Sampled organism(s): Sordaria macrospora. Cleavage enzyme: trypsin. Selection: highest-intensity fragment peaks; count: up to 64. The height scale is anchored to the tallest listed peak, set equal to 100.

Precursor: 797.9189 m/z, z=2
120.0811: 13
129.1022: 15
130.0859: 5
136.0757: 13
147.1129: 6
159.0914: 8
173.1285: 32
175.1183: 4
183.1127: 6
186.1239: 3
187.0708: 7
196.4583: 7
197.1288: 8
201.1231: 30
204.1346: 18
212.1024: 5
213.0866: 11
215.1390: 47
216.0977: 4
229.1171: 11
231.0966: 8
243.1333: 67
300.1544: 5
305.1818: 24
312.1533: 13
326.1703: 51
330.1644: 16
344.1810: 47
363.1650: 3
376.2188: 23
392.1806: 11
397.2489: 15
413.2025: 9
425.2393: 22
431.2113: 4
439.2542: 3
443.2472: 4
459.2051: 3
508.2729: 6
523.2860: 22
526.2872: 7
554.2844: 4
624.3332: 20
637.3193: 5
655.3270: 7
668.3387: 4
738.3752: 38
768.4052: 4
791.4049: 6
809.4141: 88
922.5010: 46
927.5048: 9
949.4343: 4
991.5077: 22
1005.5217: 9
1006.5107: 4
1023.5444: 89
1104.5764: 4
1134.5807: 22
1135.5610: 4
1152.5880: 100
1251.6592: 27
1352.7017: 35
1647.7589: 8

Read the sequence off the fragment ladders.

The precursor appears at m/z 797.9189 with charge 2+; its neutral mass is 1593.823 Da.

Starting from water plus a proton (19.018), the y series reads from the C-terminus:
y1 147.1129: +128.0951 = K
y2 204.1346: +57.0217 = G
y3 305.1818: +101.0472 = T
y4 376.2188: +71.0370 = A
y5 523.2860: +147.0672 = F
y6 624.3332: +101.0472 = T
y7 738.3752: +114.0420 = N
y8 809.4141: +71.0389 = A
y9 922.5010: +113.0869 = L/I
y10 1023.5444: +101.0434 = T
y11 1152.5880: +129.0436 = E
y12 1251.6592: +99.0712 = V
y13 1352.7017: +101.0425 = T
From the end of the y ladder to the whole peptide (MH+): 242.13 = possibly E + L/I, or K + N

The b series is read from the N-terminus and starts from a proton (1.007):
b2 243.1333: +242.1260 = possibly E + L/I, or K + N
b3 344.1810: +101.0477 = T
b4 443.2472: +99.0662 = V

What the steps support is <242.1260>TVETLANTFATGK; they leave the rest open. Any L could be I.

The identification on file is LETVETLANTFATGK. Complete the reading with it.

LE accounts for the 242.1260 gap (calc. 242.127).
The whole peptide comes to 1593.825 Da, against 1593.823 measured.

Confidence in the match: very strong, 99%
Fragment assignments: 120.08 is imm F, 129.10 is y1-H2O, 130.09 is y1-NH3, 147.11 is y1, 173.13 is int TV-CO, 183.11 is int TV-H2O, 186.12 is y2-H2O, 201.12 is int TV, 204.13 is y2, 213.09 is int ET-H2O, 215.14 is a2, 216.10 is int NT, 229.12 is int VE, 231.10 is int ET, 243.13 is b2, 305.18 is y3, 312.15 is int ETV-H2O, 326.17 is b3-H2O, 330.16 is int ETV, 344.18 is b3, 363.17 is int NTF, 376.22 is y4, 425.24 is b4-H2O, 431.21 is int TVET, 443.25 is b4, 459.21 is int ETVE, 523.29 is y5, 554.28 is b5-H2O, 624.33 is y6, 655.33 is b6-H2O, 668.34 is y13-NH3++, 738.38 is y7, 768.41 is b7-H2O, 791.40 is y8-H2O, 809.41 is y8, 922.50 is y9, 1006.51 is y10-NH3, 1023.54 is y10, 1134.58 is y11-H2O, 1135.56 is y11-NH3, 1152.59 is y11, 1251.66 is y12, 1352.70 is y13